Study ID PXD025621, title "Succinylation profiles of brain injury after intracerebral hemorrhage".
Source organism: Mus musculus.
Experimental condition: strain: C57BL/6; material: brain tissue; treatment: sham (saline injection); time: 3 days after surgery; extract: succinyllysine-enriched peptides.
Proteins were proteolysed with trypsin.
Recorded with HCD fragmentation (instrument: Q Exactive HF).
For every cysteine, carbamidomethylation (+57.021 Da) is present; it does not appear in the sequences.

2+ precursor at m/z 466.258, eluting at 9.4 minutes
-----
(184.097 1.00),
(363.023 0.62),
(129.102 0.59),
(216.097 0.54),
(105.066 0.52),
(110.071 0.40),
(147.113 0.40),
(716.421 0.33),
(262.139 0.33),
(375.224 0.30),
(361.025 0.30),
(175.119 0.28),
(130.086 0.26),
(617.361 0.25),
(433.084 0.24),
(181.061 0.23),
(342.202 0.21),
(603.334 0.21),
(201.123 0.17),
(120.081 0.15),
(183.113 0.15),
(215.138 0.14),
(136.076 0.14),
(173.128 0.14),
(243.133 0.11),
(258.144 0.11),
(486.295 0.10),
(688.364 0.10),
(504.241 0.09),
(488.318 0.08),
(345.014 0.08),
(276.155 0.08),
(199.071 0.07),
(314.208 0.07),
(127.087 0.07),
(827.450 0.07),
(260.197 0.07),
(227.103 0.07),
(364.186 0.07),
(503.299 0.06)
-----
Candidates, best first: {"SQLK(succ)IDK": "very strong, 99%"}
Elemental formula: C40H70N10O15
Calculated mass: 930.5022 Da
Intensity explained: 34%
Backbone bonds with an ion: 5 of 6
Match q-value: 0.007
Protein: Cytochrome b-c1 complex subunit 2, mitochondrial (Uqcrc2, Q9DB77)
Protein positions: 156-162
Protein's organism: Mus musculus
Neutral mass: 930.501 Da
Explained peaks:
-----
(184.097 1.00) "n/a",
(363.023 0.62) "n/a",
(129.102 0.59) "y1-H2O",
(216.097 0.54) "b2",
(105.066 0.52) "n/a",
(110.071 0.40) "n/a",
(147.113 0.40) "y1",
(716.421 0.33) "y5",
(262.139 0.33) "y2",
(375.224 0.30) "y3",
(361.025 0.30) "n/a",
(175.119 0.28) "n/a",
(130.086 0.26) "y1-NH3",
(617.361 0.25) "n/a",
(433.084 0.24) "n/a",
(181.061 0.23) "n/a",
(342.202 0.21) "n/a",
(603.334 0.21) "y4",
(201.123 0.17) "n/a",
(120.081 0.15) "n/a",
(183.113 0.15) "n/a",
(215.138 0.14) "n/a",
(136.076 0.14) "n/a",
(173.128 0.14) "n/a",
(243.133 0.11) "n/a",
(258.144 0.11) "n/a",
(486.295 0.10) "n/a",
(688.364 0.10) "n/a",
(504.241 0.09) "n/a",
(488.318 0.08) "n/a",
(345.014 0.08) "n/a",
(276.155 0.08) "n/a",
(199.071 0.07) "b2-NH3",
(314.208 0.07) "n/a",
(127.087 0.07) "n/a",
(827.450 0.07) "y6-NH3",
(260.197 0.07) "n/a",
(227.103 0.07) "n/a",
(364.186 0.07) "n/a",
(503.299 0.06) "n/a"
-----